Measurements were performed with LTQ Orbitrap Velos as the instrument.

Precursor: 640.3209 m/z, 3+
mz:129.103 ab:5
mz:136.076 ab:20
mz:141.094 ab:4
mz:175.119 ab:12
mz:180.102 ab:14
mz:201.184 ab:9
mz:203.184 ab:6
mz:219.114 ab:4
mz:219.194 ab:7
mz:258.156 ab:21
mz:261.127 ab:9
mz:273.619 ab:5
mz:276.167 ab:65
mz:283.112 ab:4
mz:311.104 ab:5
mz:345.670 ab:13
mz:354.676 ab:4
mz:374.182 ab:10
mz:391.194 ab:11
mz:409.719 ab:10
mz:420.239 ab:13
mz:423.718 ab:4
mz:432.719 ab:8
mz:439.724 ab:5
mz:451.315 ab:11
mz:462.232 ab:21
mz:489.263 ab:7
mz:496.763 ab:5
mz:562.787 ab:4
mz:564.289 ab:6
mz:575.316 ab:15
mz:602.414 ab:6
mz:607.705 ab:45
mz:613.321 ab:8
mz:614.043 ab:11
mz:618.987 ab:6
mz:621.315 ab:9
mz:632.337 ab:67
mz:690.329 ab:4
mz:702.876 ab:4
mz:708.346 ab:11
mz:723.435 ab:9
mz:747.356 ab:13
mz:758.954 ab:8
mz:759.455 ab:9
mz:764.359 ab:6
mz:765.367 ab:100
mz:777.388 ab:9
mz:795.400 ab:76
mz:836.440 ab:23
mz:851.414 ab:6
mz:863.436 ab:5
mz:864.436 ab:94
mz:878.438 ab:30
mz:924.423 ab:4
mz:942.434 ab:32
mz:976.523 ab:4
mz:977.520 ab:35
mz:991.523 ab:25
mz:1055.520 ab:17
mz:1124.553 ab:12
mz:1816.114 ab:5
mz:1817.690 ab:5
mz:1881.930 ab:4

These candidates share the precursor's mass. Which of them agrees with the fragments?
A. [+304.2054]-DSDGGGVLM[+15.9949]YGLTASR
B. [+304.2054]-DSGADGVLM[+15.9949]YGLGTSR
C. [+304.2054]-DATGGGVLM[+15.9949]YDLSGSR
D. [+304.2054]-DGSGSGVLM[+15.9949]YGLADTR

D

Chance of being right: 0.99
Fragment ions: 175.119 [y1]; 276.167 [y2]; 391.194 [y3]; 462.232 [y4]; 575.316 [y5]; 632.337 [y6]; 795.400 [y7]; 942.434 [y8]; 1055.520 [y9]; 420.239 [b1]; 564.289 [b3]; 621.315 [b4]; 708.346 [b5]; 765.367 [b6]; 864.436 [b7]; 977.520 [b8]; 1124.553 [b9]; 258.156 [y2-H2O]; 777.388 [y7-H2O]; 878.438 [y8-CH4SO]; 924.423 [y8-H2O]; 991.523 [y9-CH4SO]; 690.329 [b5-H2O]; 747.356 [b6-H2O]; 836.440 [a7]; 618.987 [precursor-CH4SO+++]; 261.127 [LM[+15.9949] internal]; 283.112 [M[+15.9949]Y-CO internal]; 311.104 [M[+15.9949]Y internal]; 136.076 [Imm-Y]